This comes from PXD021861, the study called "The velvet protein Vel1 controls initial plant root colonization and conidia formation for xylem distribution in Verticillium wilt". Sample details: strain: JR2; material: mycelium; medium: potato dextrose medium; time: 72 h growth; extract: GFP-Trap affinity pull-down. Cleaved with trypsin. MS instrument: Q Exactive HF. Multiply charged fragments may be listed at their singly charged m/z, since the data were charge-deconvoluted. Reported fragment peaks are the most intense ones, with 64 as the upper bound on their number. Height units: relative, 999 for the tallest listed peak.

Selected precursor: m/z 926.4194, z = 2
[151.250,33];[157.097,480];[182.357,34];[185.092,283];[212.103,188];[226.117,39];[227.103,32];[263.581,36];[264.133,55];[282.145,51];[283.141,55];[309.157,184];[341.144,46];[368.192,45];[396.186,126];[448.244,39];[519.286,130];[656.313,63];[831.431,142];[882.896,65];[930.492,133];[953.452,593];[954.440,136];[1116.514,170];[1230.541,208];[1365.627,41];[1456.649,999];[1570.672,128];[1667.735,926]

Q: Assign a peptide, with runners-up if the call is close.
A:
1) SPPNPENYPAEYNFGR 0.99

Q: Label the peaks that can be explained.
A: a2 at 157.097; b2 at 185.092; internal PN at 212.103; internal PE at 227.103; b3-H2O at 264.133; b3 at 282.145; internal PPN at 309.157; internal NPE at 341.144; a4 at 368.192; b4 at 396.186; y5 at 656.313; y15^2+ at 882.896; y8 at 953.452; y9 at 1116.514; y10 at 1230.541; y12 at 1456.649; y13 at 1570.672; y14 at 1667.735

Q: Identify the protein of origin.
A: cAMP-dependent protein kinase regulatory subunit (BJF96_g9293, A0AA45AI61), residues 160 to 175 (shared; other genes: 1).

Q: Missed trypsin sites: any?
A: Zero.